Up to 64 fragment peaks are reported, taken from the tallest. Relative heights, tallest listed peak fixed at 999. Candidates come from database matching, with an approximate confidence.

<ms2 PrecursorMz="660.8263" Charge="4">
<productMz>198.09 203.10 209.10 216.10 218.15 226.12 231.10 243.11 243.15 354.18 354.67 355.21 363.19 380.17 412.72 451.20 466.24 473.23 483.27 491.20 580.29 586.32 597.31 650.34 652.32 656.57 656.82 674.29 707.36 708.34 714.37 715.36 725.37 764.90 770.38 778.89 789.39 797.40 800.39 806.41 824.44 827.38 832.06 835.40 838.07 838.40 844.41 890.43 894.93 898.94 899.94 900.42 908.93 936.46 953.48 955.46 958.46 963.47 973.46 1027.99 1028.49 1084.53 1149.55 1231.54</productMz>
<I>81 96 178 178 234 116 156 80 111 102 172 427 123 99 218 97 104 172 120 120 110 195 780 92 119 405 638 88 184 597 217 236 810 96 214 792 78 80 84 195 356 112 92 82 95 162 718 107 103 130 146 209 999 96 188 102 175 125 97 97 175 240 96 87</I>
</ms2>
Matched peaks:
* 908.93 = b14^2
* 725.37 = y6
* 778.89 = b12^2
* 597.31 = y5
* 844.41 = b7
* 656.82 = precursor-NH3^4+i
* 708.34 = y6-NH3
* 355.21 = y3
* 656.57 = precursor-NH3^4
* 824.44 = y7
* 715.36 = b6
* 218.15 = y2
* 412.72 = y7^2
* 714.37 = b11^2
* 770.38 = b12-NH3^2
* 900.42 = b14-NH3^2
* 586.32 = b5
* 953.48 = y8
* 216.10 = internal NT
* 209.10 = internal HA
* 958.46 = b15^2
* 1028.49 = y16^2+i
* 354.67 = y6-NH3^2
* 473.23 = b4
* 838.40 = y20^3+i
* 231.10 = internal TE
* 898.94 = y14^2
* 963.47 = y15^2
* 363.19 = y6^2
* 483.27 = y4
* 226.12 = b2-NH3
* 827.38 = b7-NH3
* 243.15 = b2
* 580.29 = y5-NH3
* 890.43 = y14-NH3^2
* 466.24 = y4-NH3
* 380.17 = internal NQH
* 451.20 = internal NQHA
* 1027.99 = y16^2
* 936.46 = y8-NH3
* 203.10 = internal TE-CO
* 838.07 = y20^3
* 832.06 = b20^3
* 650.34 = b10^2
* 835.40 = b13-H2O^2
* 198.09 = internal NT-H2O
* 243.11 = internal QN
* 797.40 = y13-NH3^2
Rank 1: KNTELEEWLRQEMEVQNQHAK, 0.99
Molecular formula: C112H178N34O38S | Mass error: -0.0 ppm | Share of listed intensity explained: 86% | Bond coverage: 17 of 20 | Protein: Nibrin (NBN, O60934) | Observed mass: 2639.276 Da | Order not shown by the fragments: T3-E4, W8-R10

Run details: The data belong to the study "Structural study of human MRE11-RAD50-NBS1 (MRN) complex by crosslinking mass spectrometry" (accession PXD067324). The sample was obtained from Homo sapiens. Sample conditions: material: purified recombinant MRN complex with ATM and DNA; strain: Expi293F (expression host); treatment: BS3 crosslinking with 80 bp dsDNA, ATP and ATM; extract: in-gel trypsin digest. Peptides were generated by digestion with trypsin. Data were collected on Orbitrap Exploris 480. Fragments with a clear isotope pattern were recalculated as singly charged ions.